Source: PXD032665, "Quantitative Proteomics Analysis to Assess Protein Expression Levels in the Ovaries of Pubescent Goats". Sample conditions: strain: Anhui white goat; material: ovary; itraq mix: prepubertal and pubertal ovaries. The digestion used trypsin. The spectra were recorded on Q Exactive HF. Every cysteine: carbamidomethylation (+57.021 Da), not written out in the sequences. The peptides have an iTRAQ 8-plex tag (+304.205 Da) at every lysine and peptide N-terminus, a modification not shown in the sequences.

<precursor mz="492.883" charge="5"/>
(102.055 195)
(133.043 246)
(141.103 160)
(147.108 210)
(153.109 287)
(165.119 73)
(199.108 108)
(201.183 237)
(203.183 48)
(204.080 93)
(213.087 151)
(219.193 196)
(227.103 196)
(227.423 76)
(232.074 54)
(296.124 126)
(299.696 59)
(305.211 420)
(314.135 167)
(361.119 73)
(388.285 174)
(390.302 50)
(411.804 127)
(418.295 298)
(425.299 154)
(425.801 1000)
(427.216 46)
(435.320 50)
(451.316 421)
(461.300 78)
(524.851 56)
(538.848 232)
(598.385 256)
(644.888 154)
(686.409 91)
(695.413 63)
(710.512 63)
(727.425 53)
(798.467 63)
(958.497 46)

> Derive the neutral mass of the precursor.
In daltons, 2459.379, from (m/z − 1.00728) × 5.

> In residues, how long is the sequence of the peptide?
13 residues long.

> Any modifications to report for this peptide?
No modification to report.

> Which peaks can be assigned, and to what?
mz,ion
451.316,y1
598.385,y2
299.696,y2^2
727.425,y3
798.467,y4
958.497,y5
418.295,b1
425.801,b2^2
538.848,b4^2
644.888,b6^2
695.413,b7^2
686.409,b7-H2O^2
390.302,a1
199.108,internal PE-CO
204.080,internal CA-CO
213.087,internal PD
227.103,internal PE
232.074,internal CA
296.124,internal PDT-H2O
314.135,internal PDT
361.119,internal CAE
427.216,internal PDTL
102.055,imm. E
133.043,imm. C(cam)
305.211,whole tag

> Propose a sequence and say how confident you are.
LKPEPDTLCAEFK
Chance of being right: 99%

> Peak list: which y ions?
y1, y2, y3, y4 and y5.

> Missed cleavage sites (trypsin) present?
None present.

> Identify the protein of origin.
Albumin (B3VHM9), residues 115 to 127 (other genes whose proteins hold it: 2).

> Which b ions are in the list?
b1, b2, b4, b6 and b7.